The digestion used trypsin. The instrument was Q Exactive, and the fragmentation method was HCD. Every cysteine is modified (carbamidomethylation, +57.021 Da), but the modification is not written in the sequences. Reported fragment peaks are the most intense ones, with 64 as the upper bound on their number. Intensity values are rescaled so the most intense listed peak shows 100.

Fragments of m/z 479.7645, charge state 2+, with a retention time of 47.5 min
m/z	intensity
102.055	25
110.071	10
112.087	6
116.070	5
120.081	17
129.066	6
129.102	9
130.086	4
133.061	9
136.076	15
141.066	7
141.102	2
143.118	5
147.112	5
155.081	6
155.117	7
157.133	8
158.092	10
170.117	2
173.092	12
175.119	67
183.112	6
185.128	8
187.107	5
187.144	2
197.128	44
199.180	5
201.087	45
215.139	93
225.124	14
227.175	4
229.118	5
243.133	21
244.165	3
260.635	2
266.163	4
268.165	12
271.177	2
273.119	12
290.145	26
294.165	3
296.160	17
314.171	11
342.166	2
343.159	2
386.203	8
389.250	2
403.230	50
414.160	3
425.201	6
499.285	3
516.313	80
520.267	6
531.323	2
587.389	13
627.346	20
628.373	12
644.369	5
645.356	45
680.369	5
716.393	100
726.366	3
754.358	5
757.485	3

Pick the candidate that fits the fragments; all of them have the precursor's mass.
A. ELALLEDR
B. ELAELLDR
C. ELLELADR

Answer: B
The b and y ion matches total 6 for A, 8 for B and 4 for C.

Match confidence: almost certain
Ions assigned:
y6 716.393
a2 215.139
y4 516.313
y1 175.119
y3 403.230
internal-AE 201.087
y5 645.356
y2 290.145
a1 102.055
b2 243.133
y5-18 627.346
b3-18 296.160
b2-18 225.124
y2-17 273.119
internal-AE-28 173.092
b3 314.171
y1-17 158.092
internal-LA 185.128
internal-LA-28 157.133
y3-17 386.203
b4-18 425.201
immonium R-17 112.087
internal-LD 229.118
internal-LL-28 199.180
internal-LL 227.175
y4-17 499.285